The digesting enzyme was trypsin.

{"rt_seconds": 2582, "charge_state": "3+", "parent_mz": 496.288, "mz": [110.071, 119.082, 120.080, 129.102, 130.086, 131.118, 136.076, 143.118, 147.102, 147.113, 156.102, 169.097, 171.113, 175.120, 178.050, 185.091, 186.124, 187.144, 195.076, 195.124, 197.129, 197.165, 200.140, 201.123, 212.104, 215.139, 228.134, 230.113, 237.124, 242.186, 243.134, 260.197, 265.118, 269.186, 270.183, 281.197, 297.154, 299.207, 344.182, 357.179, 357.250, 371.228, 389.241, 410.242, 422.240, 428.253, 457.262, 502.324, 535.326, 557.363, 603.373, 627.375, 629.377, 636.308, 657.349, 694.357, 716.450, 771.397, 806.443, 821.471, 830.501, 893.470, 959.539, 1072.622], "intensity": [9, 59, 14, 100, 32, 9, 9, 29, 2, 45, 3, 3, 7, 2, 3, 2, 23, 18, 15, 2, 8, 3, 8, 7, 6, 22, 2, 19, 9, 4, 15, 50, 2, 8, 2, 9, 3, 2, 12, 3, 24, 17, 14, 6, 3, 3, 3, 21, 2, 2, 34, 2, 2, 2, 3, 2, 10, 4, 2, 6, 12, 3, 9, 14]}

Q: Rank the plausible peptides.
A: TQGKLENLTLELK - 0.99

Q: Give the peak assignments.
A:
129.102 y(1)-H2O
130.086 y(1)-NH3
147.113 y(1)
195.124 y(3)++
212.104 b(2)-H2O
230.113 b(2)
242.186 y(2)-H2O
260.197 y(2)
299.207 int. GKL
344.182 int. TLE
357.179 int. LEN
371.228 y(3)-H2O
389.241 y(3)
428.253 int. GKLE
502.324 y(4)
603.373 y(5)
629.377 y(11)++
657.349 b(6)
716.450 y(6)
771.397 b(7)
830.501 y(7)
959.539 y(8)
1072.622 y(9)

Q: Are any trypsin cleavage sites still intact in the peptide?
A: 1, after K4.

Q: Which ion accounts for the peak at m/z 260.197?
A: Assignment for m/z 260.197: y(2), i.e. the last 2 residues (LK), charge 1+.